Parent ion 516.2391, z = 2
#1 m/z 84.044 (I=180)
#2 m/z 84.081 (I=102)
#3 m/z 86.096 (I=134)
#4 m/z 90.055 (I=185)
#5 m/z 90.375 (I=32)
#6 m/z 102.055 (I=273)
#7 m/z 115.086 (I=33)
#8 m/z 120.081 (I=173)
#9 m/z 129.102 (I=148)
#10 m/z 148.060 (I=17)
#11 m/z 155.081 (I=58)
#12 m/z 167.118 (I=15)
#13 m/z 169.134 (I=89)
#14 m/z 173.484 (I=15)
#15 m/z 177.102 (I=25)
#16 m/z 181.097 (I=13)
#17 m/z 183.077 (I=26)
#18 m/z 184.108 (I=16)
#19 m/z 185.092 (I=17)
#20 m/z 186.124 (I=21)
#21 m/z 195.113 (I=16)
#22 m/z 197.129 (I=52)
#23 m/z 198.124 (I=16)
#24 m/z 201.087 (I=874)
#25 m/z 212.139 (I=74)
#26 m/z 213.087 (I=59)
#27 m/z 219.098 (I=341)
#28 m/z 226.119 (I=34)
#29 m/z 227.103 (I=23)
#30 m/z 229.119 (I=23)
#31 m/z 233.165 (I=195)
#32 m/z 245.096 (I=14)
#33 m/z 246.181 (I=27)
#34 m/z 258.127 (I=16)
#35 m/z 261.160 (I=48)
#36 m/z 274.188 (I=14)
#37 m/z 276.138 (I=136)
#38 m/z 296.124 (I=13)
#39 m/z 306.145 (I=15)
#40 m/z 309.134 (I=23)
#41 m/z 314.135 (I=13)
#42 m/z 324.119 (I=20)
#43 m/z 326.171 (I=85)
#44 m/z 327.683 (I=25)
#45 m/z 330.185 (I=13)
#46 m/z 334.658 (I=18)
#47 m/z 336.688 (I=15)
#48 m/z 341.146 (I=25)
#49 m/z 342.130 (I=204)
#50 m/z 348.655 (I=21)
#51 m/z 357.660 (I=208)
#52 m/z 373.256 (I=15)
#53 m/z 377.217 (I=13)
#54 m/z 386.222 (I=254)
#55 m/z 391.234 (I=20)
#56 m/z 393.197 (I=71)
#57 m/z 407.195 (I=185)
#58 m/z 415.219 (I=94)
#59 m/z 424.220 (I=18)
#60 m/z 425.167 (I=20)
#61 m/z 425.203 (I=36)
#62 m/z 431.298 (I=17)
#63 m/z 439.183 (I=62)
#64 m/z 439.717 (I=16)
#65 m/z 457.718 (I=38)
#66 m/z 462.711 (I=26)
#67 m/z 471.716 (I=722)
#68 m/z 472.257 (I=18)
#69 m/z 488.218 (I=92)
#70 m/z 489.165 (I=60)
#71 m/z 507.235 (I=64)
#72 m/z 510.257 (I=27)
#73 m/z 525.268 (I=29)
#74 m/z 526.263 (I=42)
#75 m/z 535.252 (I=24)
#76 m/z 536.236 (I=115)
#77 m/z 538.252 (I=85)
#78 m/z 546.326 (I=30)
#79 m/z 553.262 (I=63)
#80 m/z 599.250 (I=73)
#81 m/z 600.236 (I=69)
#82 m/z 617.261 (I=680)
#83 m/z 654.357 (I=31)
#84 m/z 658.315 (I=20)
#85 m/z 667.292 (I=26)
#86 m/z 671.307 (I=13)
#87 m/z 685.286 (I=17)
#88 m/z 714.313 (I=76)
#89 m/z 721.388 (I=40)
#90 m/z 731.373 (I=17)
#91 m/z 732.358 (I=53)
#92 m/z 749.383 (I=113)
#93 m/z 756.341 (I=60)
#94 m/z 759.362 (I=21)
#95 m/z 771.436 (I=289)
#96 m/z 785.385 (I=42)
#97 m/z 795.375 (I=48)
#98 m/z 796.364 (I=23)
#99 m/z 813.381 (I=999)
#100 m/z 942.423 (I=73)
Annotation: y1 (90.055); y2 (219.098); y4 (415.219); y7 (756.341); b2 (276.138); b4 (488.218); b5 (617.261); b5++ (309.134); b6 (714.313); b6++ (357.660); b7 (813.381); b7++ (407.195); b8 (942.423); b8++ (471.716); y2-H2O (201.087); b2-CH4SO (212.139); b2-H2O (258.127); b4-CH4SO (424.220); b5-CH4SO (553.262); b5-H2O (599.250); b5-NH3 (600.236); b6-H2O++ (348.655); b7-CH4SO (749.383); b7-H2O (795.375); b8-H2O++ (462.711); a7 (785.385); parent-H2O++ (507.235); int(PV-CO) (169.134); int(PD-CO) (185.092); int(PV) (197.129); int(PD) (213.087); int(EP) (227.103); int(VE) (229.119); int(M(+15.99)P) (245.096); int(PDE-H2O) (324.119); int(EPV) (326.171); int(PDE) (342.130); int(PDEP) (439.183); int(M(+15.99)PDE) (489.165); int(PDEPV) (538.252); int(PDEPVE) (667.292); imm E-H2O (84.044); imm K-NH3 (84.081); imm E (102.055)
Leading candidate: KM(+15.99)PDEPVEA [99%]
Modifications: oxidation on M2 | Elemental formula: C43H70N10O17S | Calculated mass: 1030.4641 Da | Precursor mass error: -0.5 ppm | Explained intensity: 73% | Bond coverage: 6 of 8 | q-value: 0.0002 | Taxon: Homo sapiens | Precursor neutral mass: 1030.464 Da | Order taken from the database: K1-M2, P3-D4

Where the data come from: Species of origin: Homo sapiens. The sample: run type: fraction series; strain: SK-N-MC expressing HLA-A*02:01; material: cells; health: Ewing sarcoma; treatment: interferon gamma; dose: 100 IU/mL; time: 24 h; extract: HLA class I peptides (bb7.2 immunoprecipitation); fraction: 1. Measurement was carried out with no protease digestion. Instrument and fragmentation method: Orbitrap Fusion, HCD.